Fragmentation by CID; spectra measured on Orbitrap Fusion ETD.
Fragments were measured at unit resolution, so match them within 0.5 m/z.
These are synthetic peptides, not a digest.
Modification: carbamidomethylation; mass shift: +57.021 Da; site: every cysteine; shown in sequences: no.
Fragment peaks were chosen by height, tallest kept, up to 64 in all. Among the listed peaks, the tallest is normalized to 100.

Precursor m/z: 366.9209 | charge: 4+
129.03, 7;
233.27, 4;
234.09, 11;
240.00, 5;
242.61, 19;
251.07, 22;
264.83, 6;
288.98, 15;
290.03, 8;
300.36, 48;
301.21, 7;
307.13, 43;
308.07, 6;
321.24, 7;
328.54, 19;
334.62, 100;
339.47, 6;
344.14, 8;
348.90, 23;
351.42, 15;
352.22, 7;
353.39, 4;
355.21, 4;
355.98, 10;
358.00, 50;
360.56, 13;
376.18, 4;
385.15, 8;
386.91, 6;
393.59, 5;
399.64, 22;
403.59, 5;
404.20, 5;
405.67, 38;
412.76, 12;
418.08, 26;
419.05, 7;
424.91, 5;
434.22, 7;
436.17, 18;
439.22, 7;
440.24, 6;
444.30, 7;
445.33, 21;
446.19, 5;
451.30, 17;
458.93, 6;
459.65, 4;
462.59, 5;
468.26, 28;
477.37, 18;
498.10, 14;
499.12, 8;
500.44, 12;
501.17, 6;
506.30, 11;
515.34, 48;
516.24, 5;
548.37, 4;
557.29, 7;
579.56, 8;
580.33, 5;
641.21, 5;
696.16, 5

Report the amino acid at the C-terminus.
K, that is, lysine.

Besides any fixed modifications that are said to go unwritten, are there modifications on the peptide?
None to report.

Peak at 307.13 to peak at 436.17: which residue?
That is a gap of 129.04, so it matches glutamate (E) (residue mass 129.04).

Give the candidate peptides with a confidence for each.
1. IHTCEKPYECK	0.99

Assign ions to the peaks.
[(307.13, "y2"), (436.17, "y3"), (300.36, "y4(2+)"), (696.16, "y5"), (348.90, "y5(2+)"), (412.76, "y6(2+)"), (477.37, "y7(2+)"), (557.29, "y8(2+)"), (405.67, "y9(3+)"), (451.30, "y10(3+)"), (251.07, "b2"), (641.21, "b5"), (321.24, "b5(2+)"), (515.34, "b8(2+)"), (344.14, "b8(3+)"), (418.08, "y3-H2O"), (468.26, "y7-H2O(2+)"), (506.30, "b8-H2O(2+)"), (419.05, "y3-H2O isotope")]

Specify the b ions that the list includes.
b2, b5 and b8.

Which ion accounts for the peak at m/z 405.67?
The signal at m/z 405.67 corresponds to y9(3+), namely the last 9 residues (TCEKPYECK), charge 3+.